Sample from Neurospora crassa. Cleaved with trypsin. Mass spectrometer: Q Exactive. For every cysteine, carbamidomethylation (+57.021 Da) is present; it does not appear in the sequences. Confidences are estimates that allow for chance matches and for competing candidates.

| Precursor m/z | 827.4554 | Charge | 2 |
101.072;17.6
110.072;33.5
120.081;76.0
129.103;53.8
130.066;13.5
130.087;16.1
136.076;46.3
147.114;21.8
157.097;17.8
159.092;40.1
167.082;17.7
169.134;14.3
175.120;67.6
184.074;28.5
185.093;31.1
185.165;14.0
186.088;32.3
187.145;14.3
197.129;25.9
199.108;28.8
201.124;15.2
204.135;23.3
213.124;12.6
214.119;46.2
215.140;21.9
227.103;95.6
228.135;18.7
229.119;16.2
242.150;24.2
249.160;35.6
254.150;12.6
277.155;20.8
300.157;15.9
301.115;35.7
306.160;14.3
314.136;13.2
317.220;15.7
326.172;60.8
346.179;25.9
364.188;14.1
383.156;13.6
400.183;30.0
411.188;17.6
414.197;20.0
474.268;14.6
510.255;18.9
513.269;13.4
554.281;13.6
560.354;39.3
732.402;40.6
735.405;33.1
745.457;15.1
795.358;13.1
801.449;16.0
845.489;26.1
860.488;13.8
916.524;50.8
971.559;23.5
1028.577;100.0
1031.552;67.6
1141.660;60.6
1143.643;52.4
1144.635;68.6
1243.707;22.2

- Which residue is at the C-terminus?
  Arginine, R.

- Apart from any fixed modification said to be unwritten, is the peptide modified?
  No, none.

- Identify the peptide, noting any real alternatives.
  VNADIIGGLVVEIGER
Match confidence: probable, 90%

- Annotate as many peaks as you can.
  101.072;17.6 [?]
110.072;33.5 [?]
120.081;76.0 [?]
129.103;53.8 [?]
130.066;13.5 [?]
130.087;16.1 [?]
136.076;46.3 [?]
147.114;21.8 [?]
157.097;17.8 [?]
159.092;40.1 [?]
167.082;17.7 [?]
169.134;14.3 [?]
175.120;67.6 [y1]
184.074;28.5 [?]
185.093;31.1 [?]
185.165;14.0 [?]
186.088;32.3 [?]
187.145;14.3 [?]
197.129;25.9 [?]
199.108;28.8 [?]
201.124;15.2 [?]
204.135;23.3 [?]
213.124;12.6 [?]
214.119;46.2 [b2]
215.140;21.9 [?]
227.103;95.6 [?]
228.135;18.7 [?]
229.119;16.2 [?]
242.150;24.2 [?]
249.160;35.6 [?]
254.150;12.6 [?]
277.155;20.8 [?]
300.157;15.9 [?]
301.115;35.7 [?]
306.160;14.3 [?]
314.136;13.2 [?]
317.220;15.7 [?]
326.172;60.8 [?]
346.179;25.9 [?]
364.188;14.1 [?]
383.156;13.6 [b4-NH3]
400.183;30.0 [b4]
411.188;17.6 [?]
414.197;20.0 [?]
474.268;14.6 [y4]
510.255;18.9 [?]
513.269;13.4 [b5]
554.281;13.6 [?]
560.354;39.3 [?]
732.402;40.6 [?]
735.405;33.1 [?]
745.457;15.1 [?]
795.358;13.1 [?]
801.449;16.0 [y7]
845.489;26.1 [?]
860.488;13.8 [?]
916.524;50.8 [?]
971.559;23.5 [y9]
1028.577;100.0 [y10]
1031.552;67.6 [?]
1141.660;60.6 [y11]
1143.643;52.4 [?]
1144.635;68.6 [?]
1243.707;22.2 [?]